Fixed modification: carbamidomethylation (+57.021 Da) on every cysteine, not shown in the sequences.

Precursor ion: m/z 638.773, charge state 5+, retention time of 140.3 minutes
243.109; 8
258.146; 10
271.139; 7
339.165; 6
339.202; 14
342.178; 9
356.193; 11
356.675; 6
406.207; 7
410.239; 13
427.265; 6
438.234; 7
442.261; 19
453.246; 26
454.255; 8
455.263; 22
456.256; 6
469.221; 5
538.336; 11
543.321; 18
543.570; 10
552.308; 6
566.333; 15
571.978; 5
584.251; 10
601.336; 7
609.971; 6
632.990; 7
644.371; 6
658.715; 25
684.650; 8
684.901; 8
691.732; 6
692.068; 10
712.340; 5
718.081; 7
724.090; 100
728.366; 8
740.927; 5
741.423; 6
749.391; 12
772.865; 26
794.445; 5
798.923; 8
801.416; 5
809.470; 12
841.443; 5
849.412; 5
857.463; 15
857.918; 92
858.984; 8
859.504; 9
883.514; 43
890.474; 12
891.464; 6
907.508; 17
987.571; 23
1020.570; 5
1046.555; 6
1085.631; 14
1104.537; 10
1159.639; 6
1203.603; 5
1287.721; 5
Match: VGNALPLQNIPVGTVVHNIELKPGKGGQIAR
Confidence in the match: 0.90
Other possibilities: none
Formula: C142H241N43O40 | Intensity explained: 54% | Bond coverage: 13 of 30 | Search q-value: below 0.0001 | Taxon: Staphylococcus aureus | Residues whose order the peaks leave open: V1-N3, L7-N9, G13-V15, N18-K22, P23-K25, G26-R31
Assigned peaks: y6 at 601.336; y9 at 883.514; y9^2 at 442.261; y14^2 at 740.927; y15^2 at 809.470; y16^2 at 858.984; y19^2 at 987.571; y19^3 at 658.715; y20^3 at 691.732; y21^2 at 1085.631; y21^3 at 724.090; b3 at 271.139; b4 at 342.178; b5 at 455.263; b6 at 552.308; b9 at 907.508; b10 at 1020.570; b5-17 at 438.234; b9-17 at 890.474; a5 at 427.265; QN internal at 243.109; VGT internal at 258.146; PLQ internal at 339.202; LQN internal at 356.193; PLQN internal at 453.246; PLQNI internal at 566.333; y20^3+i at 692.068; y14^2+i at 741.423

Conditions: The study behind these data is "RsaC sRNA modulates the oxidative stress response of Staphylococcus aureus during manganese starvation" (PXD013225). Organism: Staphylococcus aureus. The study examines how the atypical small RNA RsaC of Staphylococcus aureus controls the oxidative stress response, manganese import and nutritional immunity. Label-free proteomics compared cytoplasmic proteins of tested strains grown for 6 h in BHI or in manganese-depleted (chelex-treated) BHI with or without added MnCl2. Sample details: material: cytoplasmic proteins; method: label-free nanoLC-MS/MS. Proteolysis: trypsin.